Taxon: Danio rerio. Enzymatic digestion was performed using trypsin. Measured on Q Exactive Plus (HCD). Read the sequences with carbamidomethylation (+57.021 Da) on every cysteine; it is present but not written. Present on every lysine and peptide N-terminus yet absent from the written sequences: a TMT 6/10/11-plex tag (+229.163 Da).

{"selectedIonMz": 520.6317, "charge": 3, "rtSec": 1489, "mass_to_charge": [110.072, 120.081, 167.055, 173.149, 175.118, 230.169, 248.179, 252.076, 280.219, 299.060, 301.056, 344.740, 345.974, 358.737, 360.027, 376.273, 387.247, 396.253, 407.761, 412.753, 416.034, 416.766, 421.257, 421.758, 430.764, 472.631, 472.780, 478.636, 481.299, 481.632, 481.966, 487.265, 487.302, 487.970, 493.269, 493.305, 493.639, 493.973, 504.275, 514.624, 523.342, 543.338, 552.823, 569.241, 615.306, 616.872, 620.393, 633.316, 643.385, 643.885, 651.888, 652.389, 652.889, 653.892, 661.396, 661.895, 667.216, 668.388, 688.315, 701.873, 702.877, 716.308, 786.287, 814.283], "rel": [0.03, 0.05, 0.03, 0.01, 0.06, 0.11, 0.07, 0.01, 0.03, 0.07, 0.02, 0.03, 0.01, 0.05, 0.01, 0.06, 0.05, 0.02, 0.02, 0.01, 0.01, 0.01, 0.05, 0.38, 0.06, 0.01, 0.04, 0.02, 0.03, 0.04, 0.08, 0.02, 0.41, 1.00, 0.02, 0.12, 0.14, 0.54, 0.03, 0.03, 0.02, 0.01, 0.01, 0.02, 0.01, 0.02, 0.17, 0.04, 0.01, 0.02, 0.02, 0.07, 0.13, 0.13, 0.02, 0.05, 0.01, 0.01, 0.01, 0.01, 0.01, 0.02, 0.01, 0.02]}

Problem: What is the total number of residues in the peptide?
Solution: 7 residues in total.

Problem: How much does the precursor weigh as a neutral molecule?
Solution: M = (m/z − 1.00728) × 3 = 1558.873 Da.

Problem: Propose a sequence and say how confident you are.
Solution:
1. KEGS[+79.9663]PFK: very strong

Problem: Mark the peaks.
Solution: 120.08 is Imm-F, 230.17 is tag ion, 358.74 is b2²⁺, 376.27 is y1, 387.25 is b3²⁺, 421.76 is b4-H3PO4²⁺, 487.97 is parent-H3PO4³⁺, 514.62 is parent-H2O³⁺, 523.34 is y2, 620.39 is y3

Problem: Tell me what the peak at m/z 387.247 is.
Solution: Peak m/z 387.247 -> b3²⁺: the first 3 residues (KEG), charge 2+.